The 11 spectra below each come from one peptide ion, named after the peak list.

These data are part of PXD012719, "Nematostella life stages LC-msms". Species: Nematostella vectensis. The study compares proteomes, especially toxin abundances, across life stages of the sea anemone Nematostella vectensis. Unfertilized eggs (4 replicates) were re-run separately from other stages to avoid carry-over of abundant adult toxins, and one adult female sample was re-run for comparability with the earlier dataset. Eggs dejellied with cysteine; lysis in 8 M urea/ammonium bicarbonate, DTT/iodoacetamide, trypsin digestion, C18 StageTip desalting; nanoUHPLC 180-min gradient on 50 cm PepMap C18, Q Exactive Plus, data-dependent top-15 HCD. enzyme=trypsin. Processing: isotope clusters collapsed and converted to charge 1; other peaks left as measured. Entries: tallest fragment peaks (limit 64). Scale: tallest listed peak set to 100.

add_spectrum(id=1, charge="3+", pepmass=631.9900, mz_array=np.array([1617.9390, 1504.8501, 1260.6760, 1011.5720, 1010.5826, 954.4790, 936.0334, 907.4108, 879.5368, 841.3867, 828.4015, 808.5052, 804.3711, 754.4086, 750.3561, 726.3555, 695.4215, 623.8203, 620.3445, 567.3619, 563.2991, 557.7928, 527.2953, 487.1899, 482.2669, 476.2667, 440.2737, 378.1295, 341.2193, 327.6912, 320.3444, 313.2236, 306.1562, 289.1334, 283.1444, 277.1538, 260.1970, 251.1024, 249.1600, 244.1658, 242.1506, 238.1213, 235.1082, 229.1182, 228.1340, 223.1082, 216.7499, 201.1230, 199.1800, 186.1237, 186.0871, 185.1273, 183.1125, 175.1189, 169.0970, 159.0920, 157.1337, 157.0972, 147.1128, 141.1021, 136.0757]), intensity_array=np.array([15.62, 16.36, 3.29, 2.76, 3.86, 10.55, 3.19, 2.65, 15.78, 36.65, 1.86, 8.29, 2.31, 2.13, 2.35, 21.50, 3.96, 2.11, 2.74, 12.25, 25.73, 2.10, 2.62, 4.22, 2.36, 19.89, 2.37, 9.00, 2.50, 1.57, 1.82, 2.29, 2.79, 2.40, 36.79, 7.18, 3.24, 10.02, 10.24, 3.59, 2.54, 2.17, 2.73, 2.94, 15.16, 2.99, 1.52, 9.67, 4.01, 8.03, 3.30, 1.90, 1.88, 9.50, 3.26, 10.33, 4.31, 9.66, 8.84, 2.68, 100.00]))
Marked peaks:
175.1189 → y1 +R
306.1562 → y2 +M
476.2667 → y4 +GL
563.2991 → y5 +S
726.3555 → y6 +Y
841.3867 → y7 +D
954.4790 → y8 +L
157.0972 → b2 +GV
228.1340 → b3 +A
341.2193 → b4 +I
527.2953 → b5 +W
289.1334 → y2-NH3
313.2236 → a4
157.1337 → internal AI-CO
185.1273 → internal AI
186.0871 → internal NA
201.1230 → internal DL-CO
223.1082 → internal YS-CO
229.1182 → internal DL
251.1024 → internal YS
487.1899 → internal WNAD
136.0757 → imm Y
159.0920 → imm W
Best match: GVAIWNADLLDYSGLMR
Conf.: 0.99
PTMs: none
Protein match: GH18 domain-containing protein (NEMVEDRAFT_v1g171613, A7SKK4)
Residues: 345-361
Organism: Nematostella vectensis

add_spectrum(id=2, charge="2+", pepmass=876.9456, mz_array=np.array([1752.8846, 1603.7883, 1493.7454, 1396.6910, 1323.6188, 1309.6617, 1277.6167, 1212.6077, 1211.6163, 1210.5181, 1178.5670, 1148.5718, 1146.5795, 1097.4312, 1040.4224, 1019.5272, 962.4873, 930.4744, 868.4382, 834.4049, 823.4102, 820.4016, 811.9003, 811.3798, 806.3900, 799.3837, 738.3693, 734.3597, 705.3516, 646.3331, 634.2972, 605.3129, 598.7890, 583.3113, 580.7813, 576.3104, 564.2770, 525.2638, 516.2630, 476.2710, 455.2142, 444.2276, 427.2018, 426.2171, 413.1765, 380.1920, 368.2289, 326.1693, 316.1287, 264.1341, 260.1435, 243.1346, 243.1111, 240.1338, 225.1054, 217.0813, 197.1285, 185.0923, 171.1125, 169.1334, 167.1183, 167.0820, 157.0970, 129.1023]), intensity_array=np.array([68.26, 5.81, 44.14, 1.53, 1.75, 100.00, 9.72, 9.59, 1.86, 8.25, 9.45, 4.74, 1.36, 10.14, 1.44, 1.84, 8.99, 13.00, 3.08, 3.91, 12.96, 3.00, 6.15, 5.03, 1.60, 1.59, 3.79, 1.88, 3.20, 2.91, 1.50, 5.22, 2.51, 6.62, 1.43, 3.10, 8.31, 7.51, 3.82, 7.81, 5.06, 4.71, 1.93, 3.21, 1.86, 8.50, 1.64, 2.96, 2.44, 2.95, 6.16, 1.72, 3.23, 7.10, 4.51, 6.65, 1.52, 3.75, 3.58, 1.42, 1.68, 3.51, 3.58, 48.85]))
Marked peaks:
476.2710 → y4
605.3129 → y5 +E
734.3597 → y6 +E
930.4744 → y8 +PV
1212.6077 → y11 +PGQ
1309.6617 → y12 +P
1396.6910 → y13 +S
1493.7454 → y14 +P
260.1435 → b2 +KM
444.2276 → b4 +PS
823.4102 → b8
1019.5272 → b10 +PV
1148.5718 → b11 +E
1277.6167 → b12 +E
243.1346 → y2-H2O
646.3331 → y12-H2O++
426.2171 → b4-H2O
427.2018 → b4-NH3
806.3900 → b8-NH3
738.3693 → b14-NH3++
1603.7883 → b15-H2O
868.4382 → prec-NH3++
1752.8846 → prec
157.0970 → internal PS-CO
167.0820 → internal PS-H2O
169.1334 → internal PV-CO
185.0923 → internal PS
197.1285 → internal PV
217.0813 → internal SE
326.1693 → internal PVE
380.1920 → internal PPGQ
455.2142 → internal PVEE
564.2770 → internal PSPPGQ
576.3104 → internal PPGQPV
583.3113 → internal PVEEK
Best match: KMPSPPGQPVEEKSEL
Conf.: 0.99
PTMs: none
Protein match: Uncharacterized protein (NEMVEDRAFT_v1g243056, A7S5T0)
Residues: 151-166
Organism: Nematostella vectensis

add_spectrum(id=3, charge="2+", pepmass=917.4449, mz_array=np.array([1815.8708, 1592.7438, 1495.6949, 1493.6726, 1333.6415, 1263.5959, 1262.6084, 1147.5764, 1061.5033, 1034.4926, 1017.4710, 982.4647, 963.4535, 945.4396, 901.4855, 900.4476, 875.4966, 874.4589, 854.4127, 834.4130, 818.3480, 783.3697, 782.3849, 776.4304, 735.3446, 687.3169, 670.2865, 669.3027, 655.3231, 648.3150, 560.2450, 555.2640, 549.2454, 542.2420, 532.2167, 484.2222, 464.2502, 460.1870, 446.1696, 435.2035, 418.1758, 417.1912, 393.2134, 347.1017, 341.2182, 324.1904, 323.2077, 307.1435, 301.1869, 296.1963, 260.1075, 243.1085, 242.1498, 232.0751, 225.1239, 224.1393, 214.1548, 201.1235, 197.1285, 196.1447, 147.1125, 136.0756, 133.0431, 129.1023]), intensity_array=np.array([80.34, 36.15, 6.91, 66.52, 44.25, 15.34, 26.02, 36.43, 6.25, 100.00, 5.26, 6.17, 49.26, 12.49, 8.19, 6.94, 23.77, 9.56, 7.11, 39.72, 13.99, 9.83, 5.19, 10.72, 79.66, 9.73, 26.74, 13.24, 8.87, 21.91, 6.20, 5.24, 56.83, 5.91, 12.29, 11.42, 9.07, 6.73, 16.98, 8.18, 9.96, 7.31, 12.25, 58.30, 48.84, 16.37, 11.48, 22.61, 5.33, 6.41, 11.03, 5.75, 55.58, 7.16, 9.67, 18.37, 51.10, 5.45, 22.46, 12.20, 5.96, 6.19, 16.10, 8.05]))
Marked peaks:
147.1125 → y1 +K
307.1435 → y2 +C[Carbamidomethyl]
435.2035 → y3 +Q
549.2454 → y4 +N
648.3150 → y5 +V
735.3446 → y6 +S
834.4130 → y7 +V
963.4535 → y8 +E
1034.4926 → y9 +A
1147.5764 → y10 +I
1262.6084 → y11 +D
1333.6415 → y12 +A
1493.6726 → y13 +C[Carbamidomethyl]
1592.7438 → y14 +V
242.1498 → b2 +QL
341.2182 → b3 +V
687.3169 → b6 +C[Carbamidomethyl]AD
129.1023 → y1-H2O
417.1912 → y3-H2O
418.1758 → y3-NH3
532.2167 → y4-NH3
945.4396 → y8-H2O
1017.4710 → y9-NH3
224.1393 → b2-H2O
225.1239 → b2-NH3
323.2077 → b3-H2O
324.1904 → b3-NH3
484.2222 → b4-NH3
555.2640 → b5-NH3
669.3027 → b6-H2O
670.2865 → b6-NH3
782.3849 → b7-H2O
783.3697 → b7-NH3
854.4127 → b8-NH3
982.4647 → b9-H2O
214.1548 → a2
232.0751 → internal C[Carbamidomethyl]A
243.1085 → internal NQ
260.1075 → internal VC[Carbamidomethyl]
347.1017 → internal C[Carbamidomethyl]AD
446.1696 → internal VC[Carbamidomethyl]AD
460.1870 → internal C[Carbamidomethyl]ADI
133.0431 → imm C(cam)
Best match: QLVC[Carbamidomethyl]ADIAEVSVNQC[Carbamidomethyl]K
Conf.: 0.99
PTMs: carbamidomethylation on C4 and carbamidomethylation on C15
Protein match: mRNA (guanine-N(7))-methyltransferase (NEMVEDRAFT_v1g12461, A7S6Z4)
Residues: 76-91
Organism: Nematostella vectensis

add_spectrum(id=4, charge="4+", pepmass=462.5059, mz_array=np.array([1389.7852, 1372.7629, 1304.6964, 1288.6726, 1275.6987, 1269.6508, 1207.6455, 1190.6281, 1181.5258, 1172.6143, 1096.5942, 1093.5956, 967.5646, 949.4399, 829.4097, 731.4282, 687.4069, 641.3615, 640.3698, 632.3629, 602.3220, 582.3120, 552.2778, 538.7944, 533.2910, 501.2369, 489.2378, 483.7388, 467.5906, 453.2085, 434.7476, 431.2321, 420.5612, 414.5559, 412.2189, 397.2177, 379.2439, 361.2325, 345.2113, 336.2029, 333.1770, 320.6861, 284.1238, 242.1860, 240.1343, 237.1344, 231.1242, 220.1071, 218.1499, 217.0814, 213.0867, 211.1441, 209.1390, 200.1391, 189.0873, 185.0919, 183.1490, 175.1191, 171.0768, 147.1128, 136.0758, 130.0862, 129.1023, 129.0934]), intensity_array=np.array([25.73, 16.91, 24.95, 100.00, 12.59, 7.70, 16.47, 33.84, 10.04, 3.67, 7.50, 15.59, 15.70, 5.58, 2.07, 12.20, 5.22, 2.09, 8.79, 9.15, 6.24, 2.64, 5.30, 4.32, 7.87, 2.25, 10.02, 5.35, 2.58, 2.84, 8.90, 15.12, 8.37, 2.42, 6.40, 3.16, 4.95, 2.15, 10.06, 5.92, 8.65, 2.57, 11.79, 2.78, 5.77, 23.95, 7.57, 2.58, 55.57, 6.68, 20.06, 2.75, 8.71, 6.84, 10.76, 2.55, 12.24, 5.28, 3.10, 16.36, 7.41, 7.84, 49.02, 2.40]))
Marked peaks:
147.1128 → y1 +K
218.1499 → y2 +A
333.1770 → y3 +D
640.3698 → y6 +PLP
320.6861 → y6++
414.5559 → y11+++
242.1860 → b2 +LK
379.2439 → b3 +H
1093.5956 → b9
1207.6455 → b10 +N
1304.6964 → b11 +P
129.1023 → y1-H2O
130.0862 → y1-NH3
200.1391 → y2-H2O
412.2189 → y4-H2O
361.2325 → b3-H2O
345.2113 → b6-H2O++
538.7944 → b9-NH3++
1190.6281 → b10-NH3
284.1238 → internal PDA
Best match: LKHVQTEEKNPLPDAK
Conf.: 0.99
PTMs: none
Protein match: Thypedin (NEMVEDRAFT_v1g238389, A7RHW3)
Residues: 325-340
Organism: Nematostella vectensis

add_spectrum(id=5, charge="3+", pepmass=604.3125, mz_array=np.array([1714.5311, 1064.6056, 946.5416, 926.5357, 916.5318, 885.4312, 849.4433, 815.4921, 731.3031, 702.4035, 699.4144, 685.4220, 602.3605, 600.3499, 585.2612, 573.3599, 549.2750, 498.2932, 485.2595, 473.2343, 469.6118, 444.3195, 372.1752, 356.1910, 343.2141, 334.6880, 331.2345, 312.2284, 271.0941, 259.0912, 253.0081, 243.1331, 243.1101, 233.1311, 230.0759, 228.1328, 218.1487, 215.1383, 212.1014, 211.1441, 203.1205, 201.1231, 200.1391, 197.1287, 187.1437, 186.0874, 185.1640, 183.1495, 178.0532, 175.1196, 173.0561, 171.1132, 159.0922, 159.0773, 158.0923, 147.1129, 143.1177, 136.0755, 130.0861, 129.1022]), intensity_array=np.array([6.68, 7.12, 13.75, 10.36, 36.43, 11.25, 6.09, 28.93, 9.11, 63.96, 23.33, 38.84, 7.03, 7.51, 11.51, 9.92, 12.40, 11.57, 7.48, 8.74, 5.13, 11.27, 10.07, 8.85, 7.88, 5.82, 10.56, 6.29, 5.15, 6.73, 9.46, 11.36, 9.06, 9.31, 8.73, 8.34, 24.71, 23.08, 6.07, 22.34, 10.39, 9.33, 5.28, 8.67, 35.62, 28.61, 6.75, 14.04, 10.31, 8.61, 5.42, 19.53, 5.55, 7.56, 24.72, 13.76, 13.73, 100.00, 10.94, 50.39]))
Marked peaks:
147.1129 → y1 +K
218.1487 → y2 +A
331.2345 → y3 +I
444.3195 → y4 +L
573.3599 → y5 +E
702.4035 → y6 +E
815.4921 → y7 +I
916.5318 → y8 +T
186.0874 → b2 +NA
243.1101 → b3 +G
356.1910 → b4 +I
585.2612 → b6 +ND
129.1022 → y1-H2O
130.0861 → y1-NH3
200.1391 → y2-H2O
201.1231 → y2-NH3
731.3031 → b7-NH3
158.0923 → a2
143.1177 → internal GI-CO
171.1132 → internal GI
187.1437 → internal TI-CO
197.1287 → internal TI-H2O
215.1383 → internal TI
228.1328 → internal IN
230.0759 → internal ND
243.1331 → internal IE
259.0912 → internal EE
372.1752 → internal IEE
485.2595 → internal IEEL
136.0755 → imm Y
Best match: NAGINDYFTIEELIAK
Conf.: 0.99
PTMs: none

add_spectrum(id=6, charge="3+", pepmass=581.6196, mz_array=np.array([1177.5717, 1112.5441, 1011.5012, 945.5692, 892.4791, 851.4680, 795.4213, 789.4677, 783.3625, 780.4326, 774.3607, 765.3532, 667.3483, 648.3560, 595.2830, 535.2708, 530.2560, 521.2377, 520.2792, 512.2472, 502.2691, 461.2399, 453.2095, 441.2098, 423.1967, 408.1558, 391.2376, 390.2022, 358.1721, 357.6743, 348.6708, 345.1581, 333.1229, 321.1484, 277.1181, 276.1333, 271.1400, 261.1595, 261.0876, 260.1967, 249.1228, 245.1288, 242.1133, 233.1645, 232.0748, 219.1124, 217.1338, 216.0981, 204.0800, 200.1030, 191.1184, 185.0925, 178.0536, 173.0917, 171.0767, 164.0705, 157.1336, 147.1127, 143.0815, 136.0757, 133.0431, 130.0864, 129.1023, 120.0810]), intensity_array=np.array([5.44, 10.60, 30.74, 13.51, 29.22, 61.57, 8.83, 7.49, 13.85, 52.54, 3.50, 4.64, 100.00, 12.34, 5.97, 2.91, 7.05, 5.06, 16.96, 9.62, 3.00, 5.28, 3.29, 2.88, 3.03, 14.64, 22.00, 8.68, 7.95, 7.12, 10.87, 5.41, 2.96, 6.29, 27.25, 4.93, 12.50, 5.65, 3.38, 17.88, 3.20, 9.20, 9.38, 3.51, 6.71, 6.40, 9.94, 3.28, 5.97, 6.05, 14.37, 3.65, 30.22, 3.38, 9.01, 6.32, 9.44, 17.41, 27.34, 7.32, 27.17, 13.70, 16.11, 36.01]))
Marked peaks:
147.1127 → y1 +K
260.1967 → y2 +L
391.2376 → y3 +M
520.2792 → y4 +E
667.3483 → y5 +F
780.4326 → y6 +I
851.4680 → y7 +A
1011.5012 → y8 +C[Carbamidomethyl]
1112.5441 → y9 +T
143.0815 → b2 +AA
271.1400 → b3 +Q
358.1721 → b4 +S
530.2560 → b6 +TA
129.1023 → y1-H2O
130.0864 → y1-NH3
502.2691 → y4-H2O
441.2098 → b5-H2O
512.2472 → b6-H2O
173.0917 → internal TA
200.1030 → internal AQ
204.0800 → internal C[Carbamidomethyl]A-CO
216.0981 → internal QS
232.0748 → internal C[Carbamidomethyl]A
233.1645 → internal IF-CO
249.1228 → internal FE-CO
261.1595 → internal IF
277.1181 → internal FE
333.1229 → internal TC[Carbamidomethyl]A
345.1581 → internal C[Carbamidomethyl]AI
390.2022 → internal IFE
408.1558 → internal FEM
461.2399 → internal AIFE
120.0810 → imm F
133.0431 → imm C(cam)
Best match: AAQSTATTC[Carbamidomethyl]AIFEMLK
Conf.: 0.99
PTMs: carbamidomethylation on C9
Protein match: PurE domain-containing protein (NEMVEDRAFT_v1g142804, A7T273)
Residues: 50-65
Organism: Nematostella vectensis

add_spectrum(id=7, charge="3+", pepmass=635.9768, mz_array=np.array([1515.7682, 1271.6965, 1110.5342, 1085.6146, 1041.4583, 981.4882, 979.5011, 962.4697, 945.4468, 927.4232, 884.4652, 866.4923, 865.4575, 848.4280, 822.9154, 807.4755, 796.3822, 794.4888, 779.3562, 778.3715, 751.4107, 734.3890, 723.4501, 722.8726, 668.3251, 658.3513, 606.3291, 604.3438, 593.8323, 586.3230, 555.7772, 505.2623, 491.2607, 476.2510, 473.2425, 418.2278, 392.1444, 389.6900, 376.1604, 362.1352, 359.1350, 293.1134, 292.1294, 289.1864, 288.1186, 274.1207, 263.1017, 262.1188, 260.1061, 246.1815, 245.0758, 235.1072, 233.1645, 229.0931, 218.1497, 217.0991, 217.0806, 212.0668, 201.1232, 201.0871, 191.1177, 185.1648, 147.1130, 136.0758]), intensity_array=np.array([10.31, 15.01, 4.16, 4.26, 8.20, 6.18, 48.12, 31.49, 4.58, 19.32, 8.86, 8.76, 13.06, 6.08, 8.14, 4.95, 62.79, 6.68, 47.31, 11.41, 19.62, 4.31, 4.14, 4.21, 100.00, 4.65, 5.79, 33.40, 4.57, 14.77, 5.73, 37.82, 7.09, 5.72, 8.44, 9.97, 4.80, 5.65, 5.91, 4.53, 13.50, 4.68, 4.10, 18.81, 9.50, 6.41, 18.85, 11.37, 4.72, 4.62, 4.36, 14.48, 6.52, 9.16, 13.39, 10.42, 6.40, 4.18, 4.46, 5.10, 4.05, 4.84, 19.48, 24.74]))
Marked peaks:
147.1130 → y1 +K
218.1497 → y2 +A
289.1864 → y3 +A
418.2278 → y4 +E
505.2623 → y5 +S
668.3251 → y6 +Y
796.3822 → y7 +Q
927.4232 → y8 +M
1041.4583 → y9 +N
491.2607 → b4
604.3438 → b5 +L
751.4107 → b6 +F
865.4575 → b7 +N
979.5011 → b8 +N
1110.5342 → b9 +M
555.7772 → b9++
201.1232 → y2-NH3
778.3715 → y7-H2O
779.3562 → y7-NH3
389.6900 → y7-H2O++
734.3890 → b6-NH3
848.4280 → b7-NH3
962.4697 → b8-NH3
201.0871 → internal EA
217.0806 → internal SE
229.0931 → internal NN
260.1061 → internal MQ
262.1188 → internal FN
288.1186 → internal SEA
292.1294 → internal QY
376.1604 → internal FNN
476.2510 → internal FNTL
136.0758 → imm Y
Best match: KFNTLFNNMQYSEAAK
Conf.: 0.99
PTMs: none
Protein match: Clathrin heavy chain (NEMVEDRAFT_v1g163153, A7RVC0)
Residues: 367-382
Organism: Nematostella vectensis

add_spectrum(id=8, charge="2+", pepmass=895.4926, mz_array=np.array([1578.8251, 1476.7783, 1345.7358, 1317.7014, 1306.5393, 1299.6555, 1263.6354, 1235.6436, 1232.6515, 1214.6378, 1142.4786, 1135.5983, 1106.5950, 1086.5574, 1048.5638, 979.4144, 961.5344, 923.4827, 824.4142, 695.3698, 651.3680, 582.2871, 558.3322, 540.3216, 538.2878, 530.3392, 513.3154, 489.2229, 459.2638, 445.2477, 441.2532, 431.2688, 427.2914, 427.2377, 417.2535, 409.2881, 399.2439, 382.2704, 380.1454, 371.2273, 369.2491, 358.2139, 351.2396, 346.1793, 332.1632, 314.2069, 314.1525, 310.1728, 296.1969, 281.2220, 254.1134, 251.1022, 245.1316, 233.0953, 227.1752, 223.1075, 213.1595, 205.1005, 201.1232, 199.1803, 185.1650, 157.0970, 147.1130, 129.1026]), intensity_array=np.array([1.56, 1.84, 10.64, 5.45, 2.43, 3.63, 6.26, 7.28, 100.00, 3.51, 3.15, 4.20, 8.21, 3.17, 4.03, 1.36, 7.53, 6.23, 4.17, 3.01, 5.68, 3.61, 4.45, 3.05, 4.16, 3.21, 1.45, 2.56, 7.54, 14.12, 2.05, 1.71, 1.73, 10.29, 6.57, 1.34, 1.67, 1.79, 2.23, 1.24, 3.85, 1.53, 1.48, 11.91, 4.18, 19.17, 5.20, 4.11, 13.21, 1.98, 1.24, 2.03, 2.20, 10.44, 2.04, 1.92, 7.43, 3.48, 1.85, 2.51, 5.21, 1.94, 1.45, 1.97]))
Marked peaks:
147.1130 → y1 +K
310.1728 → y2 +Y
538.2878 → y4 +EV
651.3680 → y5 +I
961.5344 → y8 +PNV
1048.5638 → y9 +S
1135.5983 → y10 +S
1232.6515 → y11 +P
1345.7358 → y12 +L
1476.7783 → y13 +M
213.1595 → b2 +IV
314.2069 → b3 +T
445.2477 → b4 +M
558.3322 → b5 +L
129.1026 → y1-H2O
1214.6378 → y11-H2O
296.1969 → b3-H2O
427.2377 → b4-H2O
540.3216 → b5-H2O
185.1650 → a2
417.2535 → a4
530.3392 → a5
201.1232 → internal VT
205.1005 → internal TM-CO
233.0953 → internal TM
245.1316 → internal ML
314.1525 → internal VTM-H2O
332.1632 → internal VTM
346.1793 → internal TML
582.2871 → internal PSSPNV
Best match: IVTMLPSSPNVIEVYK
Conf.: 0.99
PTMs: none
Protein match: 3-hydroxyisobutyrate dehydrogenase (NEMVEDRAFT_v1g178116, A7RHX8)
Residues: 92-107
Organism: Nematostella vectensis

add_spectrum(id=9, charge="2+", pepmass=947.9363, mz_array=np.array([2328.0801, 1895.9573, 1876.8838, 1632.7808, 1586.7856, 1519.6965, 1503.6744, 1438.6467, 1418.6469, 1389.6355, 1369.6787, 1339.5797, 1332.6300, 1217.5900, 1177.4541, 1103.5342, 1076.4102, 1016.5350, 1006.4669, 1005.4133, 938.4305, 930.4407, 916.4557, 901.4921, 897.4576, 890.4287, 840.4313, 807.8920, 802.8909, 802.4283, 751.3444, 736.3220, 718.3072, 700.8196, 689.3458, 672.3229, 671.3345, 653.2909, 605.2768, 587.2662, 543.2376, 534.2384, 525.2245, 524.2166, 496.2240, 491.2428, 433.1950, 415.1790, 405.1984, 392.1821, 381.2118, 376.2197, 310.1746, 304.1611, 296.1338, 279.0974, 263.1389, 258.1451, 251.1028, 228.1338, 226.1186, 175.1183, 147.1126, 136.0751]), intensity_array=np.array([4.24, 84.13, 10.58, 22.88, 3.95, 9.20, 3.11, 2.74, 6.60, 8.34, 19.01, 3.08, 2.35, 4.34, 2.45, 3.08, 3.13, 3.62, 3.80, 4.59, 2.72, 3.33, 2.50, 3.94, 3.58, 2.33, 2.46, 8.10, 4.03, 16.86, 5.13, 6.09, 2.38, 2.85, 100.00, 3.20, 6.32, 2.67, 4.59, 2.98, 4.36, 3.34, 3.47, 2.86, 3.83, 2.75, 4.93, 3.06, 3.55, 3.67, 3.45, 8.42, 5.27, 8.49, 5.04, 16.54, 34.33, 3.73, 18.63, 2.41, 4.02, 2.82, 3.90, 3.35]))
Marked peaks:
147.1126 → y1 +K
376.2197 → y3 +TQ
491.2428 → y4 +D
689.3458 → y6 +PT
802.4283 → y7 +I
901.4921 → y8 +V
1016.5350 → y9 +D
1217.5900 → y11 +NS
1332.6300 → y12 +D
1389.6355 → y13 +G
1503.6744 → y14 +N
890.4287 → y16++ +YL
279.0974 → b2 +DY
392.1821 → b3 +L
258.1451 → y2-NH3
671.3345 → y6-H2O
672.3229 → y6-NH3
1076.4102 → b10-NH3
251.1028 → a2
415.1790 → internal PTDT
543.2376 → internal PTDTQ
136.0751 → imm Y
Best match: DYLNGDNSDVIPTDTQK
Conf.: 0.99
PTMs: none
Protein match: Uricase (NEMVEDRAFT_v1g175574, A7SYI1)
Residues: 49-65
Organism: Nematostella vectensis

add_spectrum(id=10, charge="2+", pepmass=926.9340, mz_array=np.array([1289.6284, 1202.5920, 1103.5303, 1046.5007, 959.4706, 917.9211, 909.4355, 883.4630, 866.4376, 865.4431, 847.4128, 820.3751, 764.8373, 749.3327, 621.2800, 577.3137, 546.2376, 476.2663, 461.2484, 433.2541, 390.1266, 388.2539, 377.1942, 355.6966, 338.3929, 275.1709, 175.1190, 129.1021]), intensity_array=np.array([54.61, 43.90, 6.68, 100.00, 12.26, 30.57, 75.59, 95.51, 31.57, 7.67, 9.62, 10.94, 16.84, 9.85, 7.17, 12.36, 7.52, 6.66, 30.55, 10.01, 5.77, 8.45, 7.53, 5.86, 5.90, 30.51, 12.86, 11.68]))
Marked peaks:
175.1190 → y1 +R
377.1942 → y3 +AM
476.2663 → y4 +V
577.3137 → y5 +T
959.4706 → y9
1046.5007 → y10 +S
1202.5920 → y12 +GV
1289.6284 → y13 +S
546.2376 → b7-H2O
917.9211 → prec-H2O++
Best match: SGGTGGFSGVSSTGHTVAMR
Conf.: 0.90
PTMs: none
Protein match: RRM domain-containing protein (NEMVEDRAFT_v1g115454, A7SEP3)
Residues: 233-252
Organism: Nematostella vectensis

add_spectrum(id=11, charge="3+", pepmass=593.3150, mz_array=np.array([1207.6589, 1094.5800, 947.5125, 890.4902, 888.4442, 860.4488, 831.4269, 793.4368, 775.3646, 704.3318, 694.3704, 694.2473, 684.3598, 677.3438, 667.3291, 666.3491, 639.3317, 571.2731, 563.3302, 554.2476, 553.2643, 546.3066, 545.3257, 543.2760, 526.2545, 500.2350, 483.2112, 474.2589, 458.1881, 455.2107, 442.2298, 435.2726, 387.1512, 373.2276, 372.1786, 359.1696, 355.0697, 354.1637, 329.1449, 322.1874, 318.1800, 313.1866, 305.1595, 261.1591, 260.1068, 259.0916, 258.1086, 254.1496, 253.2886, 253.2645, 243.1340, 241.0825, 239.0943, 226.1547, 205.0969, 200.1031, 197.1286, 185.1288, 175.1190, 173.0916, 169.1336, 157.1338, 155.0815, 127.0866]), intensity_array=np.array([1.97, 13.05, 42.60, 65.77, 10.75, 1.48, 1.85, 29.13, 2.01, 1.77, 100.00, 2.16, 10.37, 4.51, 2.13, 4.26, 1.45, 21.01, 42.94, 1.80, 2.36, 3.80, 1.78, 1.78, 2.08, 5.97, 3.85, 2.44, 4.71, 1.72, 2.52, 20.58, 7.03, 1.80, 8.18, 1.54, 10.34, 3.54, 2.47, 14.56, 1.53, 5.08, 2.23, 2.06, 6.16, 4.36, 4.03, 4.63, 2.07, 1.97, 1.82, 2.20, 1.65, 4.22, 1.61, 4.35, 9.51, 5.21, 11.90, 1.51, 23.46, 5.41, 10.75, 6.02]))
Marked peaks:
175.1190 → y1 +R
322.1874 → y2 +F
435.2726 → y3 +I
563.3302 → y4 +Q
694.3704 → y5 +M
793.4368 → y6 +V
890.4902 → y7 +P
947.5125 → y8 +G
474.2589 → y8++
1094.5800 → y9 +F
1207.6589 → y10 +I
185.1288 → b2 +IA
313.1866 → b3 +Q
442.2298 → b4 +E
571.2731 → b5 +E
684.3598 → b6 +I
831.4269 → b7 +F
888.4442 → b8 +G
305.1595 → y2-NH3
546.3066 → y4-NH3
677.3438 → y5-NH3
553.2643 → b5-H2O
554.2476 → b5-NH3
666.3491 → b6-H2O
667.3291 → b6-NH3
157.1338 → a2
543.2760 → a5
860.4488 → a8
127.0866 → internal GP-CO
155.0815 → internal GP
169.1336 → internal PV-CO
197.1286 → internal PV
200.1031 → internal AQ
205.0969 → internal FG
241.0825 → internal EE-H2O
243.1340 → internal EI
254.1496 → internal GPV
258.1086 → internal QE
259.0916 → internal EE
260.1068 → internal MQ
261.1591 → internal IF
318.1800 → internal IFG
329.1449 → internal AQE
354.1637 → internal EEI-H2O
372.1786 → internal EEI
387.1512 → internal QEE
458.1881 → internal AQEE
500.2350 → internal QEEI
Best match: IAQEEIFGPVMQIFR
Conf.: 0.99
PTMs: none
Protein match: Aldehyde dehydrogenase domain-containing protein (NEMVEDRAFT_v1g179476, A7RLS5)
Residues: 418-432
Organism: Nematostella vectensis